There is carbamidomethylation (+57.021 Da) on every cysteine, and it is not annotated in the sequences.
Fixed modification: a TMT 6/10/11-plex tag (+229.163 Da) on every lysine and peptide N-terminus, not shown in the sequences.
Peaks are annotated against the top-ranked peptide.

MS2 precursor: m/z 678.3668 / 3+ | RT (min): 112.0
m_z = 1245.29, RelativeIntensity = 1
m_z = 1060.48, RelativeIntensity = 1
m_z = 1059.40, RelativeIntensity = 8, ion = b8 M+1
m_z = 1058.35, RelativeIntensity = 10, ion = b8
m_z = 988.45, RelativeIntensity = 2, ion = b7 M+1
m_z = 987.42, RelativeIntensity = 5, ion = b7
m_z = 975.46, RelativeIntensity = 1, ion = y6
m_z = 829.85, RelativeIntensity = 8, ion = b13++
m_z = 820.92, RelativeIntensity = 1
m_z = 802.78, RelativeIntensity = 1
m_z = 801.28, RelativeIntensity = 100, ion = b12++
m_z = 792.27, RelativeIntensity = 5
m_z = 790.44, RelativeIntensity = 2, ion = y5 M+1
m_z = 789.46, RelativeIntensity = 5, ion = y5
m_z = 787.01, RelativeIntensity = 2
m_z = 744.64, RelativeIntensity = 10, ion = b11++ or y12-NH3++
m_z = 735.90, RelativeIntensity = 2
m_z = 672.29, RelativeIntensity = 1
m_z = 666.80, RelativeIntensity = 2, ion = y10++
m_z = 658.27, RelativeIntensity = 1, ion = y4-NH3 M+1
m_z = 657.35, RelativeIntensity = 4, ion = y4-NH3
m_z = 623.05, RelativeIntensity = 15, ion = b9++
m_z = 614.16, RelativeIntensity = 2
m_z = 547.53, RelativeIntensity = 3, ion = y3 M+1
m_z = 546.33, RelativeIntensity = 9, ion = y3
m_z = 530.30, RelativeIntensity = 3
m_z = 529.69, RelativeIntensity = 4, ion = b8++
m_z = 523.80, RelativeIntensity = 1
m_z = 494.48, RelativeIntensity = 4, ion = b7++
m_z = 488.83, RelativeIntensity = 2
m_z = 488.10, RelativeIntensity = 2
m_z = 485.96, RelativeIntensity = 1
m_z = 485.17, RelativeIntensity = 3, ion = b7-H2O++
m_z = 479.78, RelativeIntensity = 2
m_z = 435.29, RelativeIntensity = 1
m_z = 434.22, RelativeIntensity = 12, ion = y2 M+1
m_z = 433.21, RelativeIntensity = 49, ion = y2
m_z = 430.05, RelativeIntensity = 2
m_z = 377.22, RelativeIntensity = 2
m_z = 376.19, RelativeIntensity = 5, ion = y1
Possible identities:
* WLGDNTAAWDQLGK, probability 99%
Modifications: only the fixed ones; Error: +0.1 ppm; Explained intensity: 89%; Bond coverage: 7 of 13; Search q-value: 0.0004; Cleavage: one end was not made by the enzyme

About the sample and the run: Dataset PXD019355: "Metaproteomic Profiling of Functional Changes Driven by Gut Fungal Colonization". Derived from Mus musculus. Conditions of this sample: material: jejunal tissue. The protease here was trypsin. Fragmentation was carried out by CID, with Orbitrap Fusion Lumos as the instrument. Fragment masses are of low resolution, good to about 0.5 m/z.